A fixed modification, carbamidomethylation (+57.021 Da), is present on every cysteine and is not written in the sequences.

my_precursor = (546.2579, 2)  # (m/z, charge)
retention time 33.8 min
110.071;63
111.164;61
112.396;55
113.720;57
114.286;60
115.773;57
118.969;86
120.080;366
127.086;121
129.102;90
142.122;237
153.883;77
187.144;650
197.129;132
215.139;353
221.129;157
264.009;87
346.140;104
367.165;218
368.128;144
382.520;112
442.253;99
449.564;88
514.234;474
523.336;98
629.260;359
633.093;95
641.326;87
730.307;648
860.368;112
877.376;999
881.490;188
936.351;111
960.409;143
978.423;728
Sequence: ITFTDFGM[Dioxidation]K (high)
Mods: dioxidation on M8 | Formula: C49H74N10O16S | Calculated monoisotopic mass: 1090.5005 Da | Error: +0.7 ppm | Share of listed intensity explained: 71% | Cleavages seen: 6 of 8 | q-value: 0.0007 | Precursor neutral mass: 1090.501 Da
Matched peaks: y7 (877.38), y8 (978.42), a2 (187.14), y6 (730.31), y4 (514.23), imm F (120.08), y5 (629.26), b2 (215.14), y3 (367.17), int(FGM[Dioxidation]) (368.13), y8-H2O (960.41), b2-H2O (197.13), y1-H2O (129.10)

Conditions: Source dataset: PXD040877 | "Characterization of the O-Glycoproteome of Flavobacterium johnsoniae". The sample was taken from Flavobacterium johnsoniae UW101. Sample details: strain: UW101; extract: SDS-PAGE gel bands, trypsin digest. The digesting enzyme was trypsin. Acquisition instrument: Orbitrap Fusion Lumos.